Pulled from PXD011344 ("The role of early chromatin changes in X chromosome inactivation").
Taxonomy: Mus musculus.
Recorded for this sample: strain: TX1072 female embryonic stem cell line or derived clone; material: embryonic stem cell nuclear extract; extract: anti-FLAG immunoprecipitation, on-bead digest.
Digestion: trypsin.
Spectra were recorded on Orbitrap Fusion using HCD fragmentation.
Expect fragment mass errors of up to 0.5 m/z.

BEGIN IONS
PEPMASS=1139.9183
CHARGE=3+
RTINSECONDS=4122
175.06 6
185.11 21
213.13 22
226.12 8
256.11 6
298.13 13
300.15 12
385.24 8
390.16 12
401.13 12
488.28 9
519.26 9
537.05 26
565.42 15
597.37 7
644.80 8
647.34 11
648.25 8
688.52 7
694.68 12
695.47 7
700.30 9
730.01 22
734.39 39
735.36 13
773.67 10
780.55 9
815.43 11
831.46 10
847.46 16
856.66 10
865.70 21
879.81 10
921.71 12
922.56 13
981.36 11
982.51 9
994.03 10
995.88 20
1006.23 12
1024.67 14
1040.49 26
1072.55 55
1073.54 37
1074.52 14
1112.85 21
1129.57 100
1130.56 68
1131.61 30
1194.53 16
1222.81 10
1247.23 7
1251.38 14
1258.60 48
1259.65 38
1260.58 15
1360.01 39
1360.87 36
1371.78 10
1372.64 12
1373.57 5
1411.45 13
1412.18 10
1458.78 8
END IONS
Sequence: VLSPAECPQLRPPGAAVATTSLEGPQLSQESQR
Confidence: 0.99
Other possibilities: nothing close
PTMs: none
Elemental formula: C145H241N43O50S
Error: -0.8 ppm
Bonds covered: 20 of 32
Organism: Mus musculus
Measured neutral mass: 3416.733 Da
Peaks accounted for: 175.06 (y1), 390.16 (y3), 519.26 (y4), 647.34 (y5), 734.39 (y6), 847.46 (y7), 488.28 (y8++), 1072.55 (y9), 537.05 (y9++), 1129.57 (y10), 565.42 (y10++), 1258.60 (y11), 1371.78 (y12), 1458.78 (y13), 730.01 (y13++), 780.55 (y14++), 1112.85 (y22++), 1247.23 (y24++), 1360.01 (y26++), 1411.45 (y27++), 1040.49 (y30+++), 213.13 (b2), 300.15 (b3), 597.37 (b6), 700.30 (b7), 1194.53 (b11), 879.81 (b18++), 185.11 (a2), 735.36 (y6 M+1), 1073.54 (y9 M+1), 1130.56 (y10 M+1), 1259.65 (y11 M+1)